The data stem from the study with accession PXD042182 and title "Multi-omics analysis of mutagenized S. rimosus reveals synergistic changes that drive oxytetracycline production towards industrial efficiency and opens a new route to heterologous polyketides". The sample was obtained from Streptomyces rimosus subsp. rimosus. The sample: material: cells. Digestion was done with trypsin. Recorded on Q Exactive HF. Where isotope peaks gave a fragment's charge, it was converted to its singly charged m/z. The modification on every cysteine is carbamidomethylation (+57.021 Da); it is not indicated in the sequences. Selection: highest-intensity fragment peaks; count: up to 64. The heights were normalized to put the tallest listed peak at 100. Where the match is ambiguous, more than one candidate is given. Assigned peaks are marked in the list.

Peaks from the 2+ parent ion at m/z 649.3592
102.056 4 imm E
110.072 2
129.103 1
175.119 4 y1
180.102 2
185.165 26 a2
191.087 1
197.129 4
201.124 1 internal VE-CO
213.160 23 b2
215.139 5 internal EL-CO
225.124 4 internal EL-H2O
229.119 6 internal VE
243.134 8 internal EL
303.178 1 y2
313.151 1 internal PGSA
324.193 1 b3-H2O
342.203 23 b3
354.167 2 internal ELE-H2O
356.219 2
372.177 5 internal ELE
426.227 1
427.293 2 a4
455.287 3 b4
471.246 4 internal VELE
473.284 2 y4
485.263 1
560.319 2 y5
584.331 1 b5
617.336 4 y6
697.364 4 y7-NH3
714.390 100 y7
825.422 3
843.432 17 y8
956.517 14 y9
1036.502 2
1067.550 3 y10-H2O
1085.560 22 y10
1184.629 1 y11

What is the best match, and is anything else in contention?
IVELEPGSAVQR (prob. 0.99)